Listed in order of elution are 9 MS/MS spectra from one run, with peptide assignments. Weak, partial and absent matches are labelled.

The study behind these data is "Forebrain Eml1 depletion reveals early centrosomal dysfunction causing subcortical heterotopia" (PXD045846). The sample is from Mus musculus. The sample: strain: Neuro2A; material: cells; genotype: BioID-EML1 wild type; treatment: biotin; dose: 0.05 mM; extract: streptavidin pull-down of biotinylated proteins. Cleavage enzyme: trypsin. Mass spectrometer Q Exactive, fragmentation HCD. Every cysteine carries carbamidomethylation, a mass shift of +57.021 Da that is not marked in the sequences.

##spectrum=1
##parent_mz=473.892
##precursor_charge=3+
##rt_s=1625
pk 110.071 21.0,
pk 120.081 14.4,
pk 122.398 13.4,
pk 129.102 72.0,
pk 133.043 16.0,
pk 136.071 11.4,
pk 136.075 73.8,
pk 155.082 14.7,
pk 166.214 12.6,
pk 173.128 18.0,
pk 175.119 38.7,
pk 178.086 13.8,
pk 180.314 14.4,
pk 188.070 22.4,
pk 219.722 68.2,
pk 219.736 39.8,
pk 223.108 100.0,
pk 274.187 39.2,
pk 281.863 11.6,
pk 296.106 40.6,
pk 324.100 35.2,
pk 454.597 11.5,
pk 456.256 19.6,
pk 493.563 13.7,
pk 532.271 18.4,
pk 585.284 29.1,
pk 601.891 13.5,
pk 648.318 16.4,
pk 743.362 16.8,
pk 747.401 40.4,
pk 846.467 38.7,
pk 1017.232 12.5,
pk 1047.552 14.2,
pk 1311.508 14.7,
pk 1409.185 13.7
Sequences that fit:
#1 SYCYVSKEEVR 0.95
Explained intensity: 41%
Identified fragments: 175.12 (y1), 274.19 (y2), 532.27 (y4), 747.40 (y6), 846.47 (y7), 585.28 (y9^2), 223.11 (a2), 133.04 (immonium C(cam)), 136.08 (immonium Y)

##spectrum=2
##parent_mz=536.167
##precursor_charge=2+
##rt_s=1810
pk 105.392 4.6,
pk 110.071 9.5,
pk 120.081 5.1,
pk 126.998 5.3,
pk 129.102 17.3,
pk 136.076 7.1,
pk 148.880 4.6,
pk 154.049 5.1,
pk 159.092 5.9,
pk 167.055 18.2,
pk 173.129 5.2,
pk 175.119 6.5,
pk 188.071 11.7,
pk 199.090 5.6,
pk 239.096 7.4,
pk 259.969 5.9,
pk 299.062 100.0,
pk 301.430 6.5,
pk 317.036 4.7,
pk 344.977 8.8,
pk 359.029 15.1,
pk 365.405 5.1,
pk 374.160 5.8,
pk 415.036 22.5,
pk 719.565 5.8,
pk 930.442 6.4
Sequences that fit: no peptide assigned

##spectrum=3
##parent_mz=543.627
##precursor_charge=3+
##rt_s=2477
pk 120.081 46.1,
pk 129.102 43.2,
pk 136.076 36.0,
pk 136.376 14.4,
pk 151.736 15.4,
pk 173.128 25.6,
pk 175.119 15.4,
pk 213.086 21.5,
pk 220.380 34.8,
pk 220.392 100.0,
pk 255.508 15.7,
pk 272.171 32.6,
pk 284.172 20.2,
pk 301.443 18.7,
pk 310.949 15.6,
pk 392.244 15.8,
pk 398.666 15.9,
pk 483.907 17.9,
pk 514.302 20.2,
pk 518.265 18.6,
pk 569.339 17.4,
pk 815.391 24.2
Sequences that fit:
#1 KFKLEAPDADELPR 0.90
Explained intensity: 24%
Identified fragments: 175.12 (y1), 272.17 (y2), 514.30 (y4), 815.39 (y7), 120.08 (immonium F)

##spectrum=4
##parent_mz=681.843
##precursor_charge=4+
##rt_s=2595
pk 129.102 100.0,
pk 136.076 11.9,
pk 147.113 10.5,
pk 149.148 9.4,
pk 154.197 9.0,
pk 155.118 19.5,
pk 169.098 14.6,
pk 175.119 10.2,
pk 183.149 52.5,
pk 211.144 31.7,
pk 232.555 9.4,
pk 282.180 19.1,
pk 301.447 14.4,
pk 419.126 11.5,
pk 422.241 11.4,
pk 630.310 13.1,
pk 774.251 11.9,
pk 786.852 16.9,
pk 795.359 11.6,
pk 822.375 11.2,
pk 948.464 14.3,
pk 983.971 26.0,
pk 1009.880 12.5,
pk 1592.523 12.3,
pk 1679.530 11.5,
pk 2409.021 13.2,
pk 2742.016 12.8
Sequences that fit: no confident match

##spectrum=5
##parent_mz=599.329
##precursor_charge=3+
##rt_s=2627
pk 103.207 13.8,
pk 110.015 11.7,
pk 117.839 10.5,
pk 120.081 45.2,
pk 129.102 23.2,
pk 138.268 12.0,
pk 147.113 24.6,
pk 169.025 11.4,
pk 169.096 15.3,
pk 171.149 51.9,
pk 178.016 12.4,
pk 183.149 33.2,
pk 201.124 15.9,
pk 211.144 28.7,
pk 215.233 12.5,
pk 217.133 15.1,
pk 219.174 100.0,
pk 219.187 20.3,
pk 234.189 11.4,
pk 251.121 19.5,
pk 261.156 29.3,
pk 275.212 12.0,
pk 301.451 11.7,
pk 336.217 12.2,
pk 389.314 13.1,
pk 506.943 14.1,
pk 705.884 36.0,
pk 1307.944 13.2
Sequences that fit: unidentified

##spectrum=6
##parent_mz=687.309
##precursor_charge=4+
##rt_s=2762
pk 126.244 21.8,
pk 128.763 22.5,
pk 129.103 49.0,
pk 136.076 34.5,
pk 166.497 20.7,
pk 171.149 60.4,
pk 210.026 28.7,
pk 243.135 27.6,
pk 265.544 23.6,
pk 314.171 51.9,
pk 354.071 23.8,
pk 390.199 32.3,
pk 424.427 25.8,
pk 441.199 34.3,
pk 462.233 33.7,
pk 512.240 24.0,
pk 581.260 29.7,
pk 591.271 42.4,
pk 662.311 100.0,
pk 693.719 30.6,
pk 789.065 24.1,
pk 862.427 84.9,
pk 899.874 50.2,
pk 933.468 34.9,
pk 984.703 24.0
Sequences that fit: none found

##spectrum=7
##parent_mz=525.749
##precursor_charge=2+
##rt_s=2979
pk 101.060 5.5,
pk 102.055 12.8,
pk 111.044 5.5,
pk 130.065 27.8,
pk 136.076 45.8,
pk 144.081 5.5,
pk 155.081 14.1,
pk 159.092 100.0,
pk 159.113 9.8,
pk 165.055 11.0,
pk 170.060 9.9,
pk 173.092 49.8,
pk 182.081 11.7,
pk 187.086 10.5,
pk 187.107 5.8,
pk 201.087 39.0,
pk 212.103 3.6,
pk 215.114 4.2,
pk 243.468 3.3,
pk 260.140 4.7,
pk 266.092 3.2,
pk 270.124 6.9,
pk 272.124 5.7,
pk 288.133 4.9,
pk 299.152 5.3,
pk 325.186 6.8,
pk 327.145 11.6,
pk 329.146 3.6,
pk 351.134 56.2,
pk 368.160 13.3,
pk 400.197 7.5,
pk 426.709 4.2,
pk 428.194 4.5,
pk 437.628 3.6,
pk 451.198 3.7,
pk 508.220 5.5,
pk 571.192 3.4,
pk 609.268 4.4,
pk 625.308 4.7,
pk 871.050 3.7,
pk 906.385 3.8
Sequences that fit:
#1 EAQLTSMDR 0.45
Identified fragments: 508.22 (y4), 609.27 (y5), 201.09 (b2), 329.15 (b3), 102.06 (a1), 173.09 (a2)

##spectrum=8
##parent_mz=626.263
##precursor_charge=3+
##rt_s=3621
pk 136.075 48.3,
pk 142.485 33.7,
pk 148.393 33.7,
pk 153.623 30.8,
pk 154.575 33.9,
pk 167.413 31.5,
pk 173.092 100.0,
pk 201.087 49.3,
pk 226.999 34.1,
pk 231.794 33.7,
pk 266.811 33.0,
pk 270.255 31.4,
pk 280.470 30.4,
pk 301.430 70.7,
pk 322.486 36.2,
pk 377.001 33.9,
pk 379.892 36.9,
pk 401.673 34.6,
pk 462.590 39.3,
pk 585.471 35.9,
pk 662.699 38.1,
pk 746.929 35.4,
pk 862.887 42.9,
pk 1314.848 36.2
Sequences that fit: unknown

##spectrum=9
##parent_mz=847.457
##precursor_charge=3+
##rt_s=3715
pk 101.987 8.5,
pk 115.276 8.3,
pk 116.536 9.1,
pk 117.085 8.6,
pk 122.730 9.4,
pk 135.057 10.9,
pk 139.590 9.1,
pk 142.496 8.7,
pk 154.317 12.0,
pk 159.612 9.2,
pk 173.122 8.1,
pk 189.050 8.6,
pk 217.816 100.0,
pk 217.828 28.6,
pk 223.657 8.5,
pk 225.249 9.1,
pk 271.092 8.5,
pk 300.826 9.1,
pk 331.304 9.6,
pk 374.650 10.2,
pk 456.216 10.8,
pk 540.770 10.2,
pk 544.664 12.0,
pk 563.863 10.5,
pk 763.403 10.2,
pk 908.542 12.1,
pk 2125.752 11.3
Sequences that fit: unassigned